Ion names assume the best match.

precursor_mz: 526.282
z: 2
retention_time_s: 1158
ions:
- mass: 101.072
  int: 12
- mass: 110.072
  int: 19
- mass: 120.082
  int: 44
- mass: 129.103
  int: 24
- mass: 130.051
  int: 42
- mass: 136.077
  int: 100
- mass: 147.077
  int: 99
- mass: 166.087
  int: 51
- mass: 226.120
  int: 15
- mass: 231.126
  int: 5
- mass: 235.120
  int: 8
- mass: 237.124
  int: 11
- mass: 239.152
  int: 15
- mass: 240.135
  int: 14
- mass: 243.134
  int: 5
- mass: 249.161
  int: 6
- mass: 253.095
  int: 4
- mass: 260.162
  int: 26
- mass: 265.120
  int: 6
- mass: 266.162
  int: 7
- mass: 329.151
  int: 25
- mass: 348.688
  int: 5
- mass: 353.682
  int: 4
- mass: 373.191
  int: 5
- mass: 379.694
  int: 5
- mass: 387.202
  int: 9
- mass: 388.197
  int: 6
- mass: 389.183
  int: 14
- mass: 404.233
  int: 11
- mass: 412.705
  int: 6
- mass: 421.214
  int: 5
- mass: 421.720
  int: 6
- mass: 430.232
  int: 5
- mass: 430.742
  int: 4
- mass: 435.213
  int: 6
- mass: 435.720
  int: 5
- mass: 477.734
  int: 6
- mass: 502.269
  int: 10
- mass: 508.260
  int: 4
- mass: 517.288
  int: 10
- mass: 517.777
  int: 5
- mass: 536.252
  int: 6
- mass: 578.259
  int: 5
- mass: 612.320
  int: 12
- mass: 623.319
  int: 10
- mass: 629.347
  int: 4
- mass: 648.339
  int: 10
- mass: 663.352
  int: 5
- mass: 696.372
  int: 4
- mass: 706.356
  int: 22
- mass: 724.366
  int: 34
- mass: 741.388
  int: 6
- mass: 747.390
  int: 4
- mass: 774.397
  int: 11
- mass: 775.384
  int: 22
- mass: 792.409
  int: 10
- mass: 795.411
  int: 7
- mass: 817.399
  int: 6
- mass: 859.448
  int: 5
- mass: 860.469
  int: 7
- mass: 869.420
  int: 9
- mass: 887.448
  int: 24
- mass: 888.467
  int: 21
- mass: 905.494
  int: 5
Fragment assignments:
- 147.077: y1
- 260.162: y2
- 648.339: y5
- 795.411: y6
- 404.233: b3
- 629.347: b5
- 792.409: b6
- 905.494: b7
- 130.051: y1-17
- 243.134: y2-17
- 239.152: b2-18
- 240.135: b2-17
- 387.202: b3-17
- 612.320: b5-17
- 774.397: b6-18
- 775.384: b6-17
- 388.197: b6-17^2
- 888.467: b7-17
- 101.072: a1
- 517.777: precursor-17^2
- 226.120: int. PQ
- 373.191: int. FPQ
- 389.183: int. PQY
- 502.269: int. PQYL
- 536.252: int. FPQY
- 120.082: F immonium
- 136.077: Y immonium
First choice: QKFPQYLQ
Posterior probability: 99%
Modifications: none
Theoretical neutral mass: 1050.5498 Da
Share of listed intensity explained: 59%
Bond coverage: 5 of 7
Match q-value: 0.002
Protein: Alpha-S2-casein (CSN1S2, P02663)
Specificity: one end was not made by the enzyme

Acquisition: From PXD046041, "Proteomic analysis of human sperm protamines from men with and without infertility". In terms of species, the sample is from Homo sapiens. Protein digestion was performed with chymotrypsin. MS/MS acquired on Orbitrap Fusion Lumos.